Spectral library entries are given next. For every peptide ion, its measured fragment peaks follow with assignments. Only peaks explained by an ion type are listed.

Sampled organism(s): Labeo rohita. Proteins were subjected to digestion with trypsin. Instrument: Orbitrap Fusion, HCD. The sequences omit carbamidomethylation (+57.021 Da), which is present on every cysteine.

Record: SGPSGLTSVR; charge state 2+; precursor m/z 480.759
175.12 (24) y1
242.11 (10) b3
361.22 (14) y3
408.73 (71) y8²⁺
462.26 (37) y4
575.35 (13) y5
632.37 (73) y6
701.38 (9) y7-H2O
719.40 (100) y7
816.45 (20) y8
Probability: 0.99

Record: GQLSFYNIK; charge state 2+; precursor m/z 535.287
101.07 (23) Imm-Q
120.08 (76) Imm-F
129.10 (100) y1-H2O
130.09 (32) y1-NH3
136.07 (57) Imm-Y
147.11 (68) y1
169.06 (45) b2-NH3
186.09 (92) b2
260.20 (42) y2
533.27 (21) b5
537.30 (30) y4
771.40 (69) y6
884.48 (35) y7
Probability: 0.99

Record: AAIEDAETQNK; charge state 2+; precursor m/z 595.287
129.10 (79) y1-H2O
130.08 (21) y1-NH3
143.08 (29) b2
147.11 (47) y1
256.16 (25) b3
261.15 (21) y2
490.26 (40) y4
690.34 (36) y6
805.36 (100) y7
916.40 (23) y8-H2O
934.40 (97) y8
Probability: 0.99